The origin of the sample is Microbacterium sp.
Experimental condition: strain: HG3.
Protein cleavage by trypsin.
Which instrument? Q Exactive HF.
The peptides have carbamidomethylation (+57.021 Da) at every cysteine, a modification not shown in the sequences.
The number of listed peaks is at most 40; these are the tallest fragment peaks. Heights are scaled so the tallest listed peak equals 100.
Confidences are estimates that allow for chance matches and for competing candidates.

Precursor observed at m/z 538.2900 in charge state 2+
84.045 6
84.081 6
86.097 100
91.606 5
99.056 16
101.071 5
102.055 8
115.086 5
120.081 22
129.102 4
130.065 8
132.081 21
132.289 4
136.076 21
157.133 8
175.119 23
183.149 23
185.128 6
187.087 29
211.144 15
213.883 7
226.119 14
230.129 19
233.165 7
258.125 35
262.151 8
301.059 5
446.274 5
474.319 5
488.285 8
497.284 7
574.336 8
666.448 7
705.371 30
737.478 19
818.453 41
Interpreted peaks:
175.119	y1 +R
262.151	y2 +S
446.274	y4 +IA
574.336	y5 +Q
705.371	y6 +M
818.453	y7 +L
258.125	b2 +AW
230.129	a2
157.133	int. IA-CO
185.128	int. IA
84.045	imm. Q-NH3
86.097	imm. L/I
101.071	imm. Q
Best candidate: AWLMQIASR - 0.99
PTMs: none
Backbone bonds with an ion: 6 of 8
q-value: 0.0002
Neutral mass: 1074.565 Da
Stretches of unproven order: A1-W2, I6-A7